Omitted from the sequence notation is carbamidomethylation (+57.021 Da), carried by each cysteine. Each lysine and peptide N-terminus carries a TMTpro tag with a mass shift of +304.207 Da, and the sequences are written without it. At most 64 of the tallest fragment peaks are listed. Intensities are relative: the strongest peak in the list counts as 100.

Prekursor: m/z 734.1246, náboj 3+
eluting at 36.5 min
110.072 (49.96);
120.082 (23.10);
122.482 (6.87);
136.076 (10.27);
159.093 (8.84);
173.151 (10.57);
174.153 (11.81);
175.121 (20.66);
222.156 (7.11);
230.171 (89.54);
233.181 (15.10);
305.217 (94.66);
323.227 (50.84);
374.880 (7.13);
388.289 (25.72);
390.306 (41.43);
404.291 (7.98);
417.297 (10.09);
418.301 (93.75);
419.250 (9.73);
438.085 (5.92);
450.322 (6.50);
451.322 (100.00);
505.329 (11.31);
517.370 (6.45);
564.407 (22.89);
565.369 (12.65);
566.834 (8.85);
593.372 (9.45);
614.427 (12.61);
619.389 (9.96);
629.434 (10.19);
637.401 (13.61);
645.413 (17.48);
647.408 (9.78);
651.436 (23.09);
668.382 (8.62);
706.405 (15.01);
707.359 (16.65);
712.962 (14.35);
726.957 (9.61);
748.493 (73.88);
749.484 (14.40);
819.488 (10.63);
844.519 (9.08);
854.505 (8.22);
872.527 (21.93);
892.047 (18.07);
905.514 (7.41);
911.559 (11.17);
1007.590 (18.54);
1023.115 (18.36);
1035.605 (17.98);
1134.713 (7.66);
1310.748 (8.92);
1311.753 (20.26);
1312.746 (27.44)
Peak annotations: 136.076 = imm(Y) | 305.217 = tag ion | 390.306 = a1 | 418.301 = b1 | 451.322 = y1 | 564.407 = y2 | 614.427 = b3 | 629.434 = int(PVK) | 645.413 = b6++ | 651.436 = y3 | 748.493 = y4 | 872.527 = int(PVKNE) | 892.047 = y10++ | 911.559 = y5
Possible peptides:
#1 LPVKNEYPSIK, very high, 99%
Molecular formula: C84[13C]21H173N17[15N]6O26; Precursor error: +3.2 ppm; Cleavages seen: 7 of 10; Taxon: Mus musculus; Measured neutral mass: 2199.352 Da

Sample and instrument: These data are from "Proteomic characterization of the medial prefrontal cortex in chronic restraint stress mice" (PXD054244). Taxonomy: Mus musculus. The sample: material: medial prefrontal cortex. The proteins were cleaved with trypsin. MS used: Orbitrap Fusion Lumos.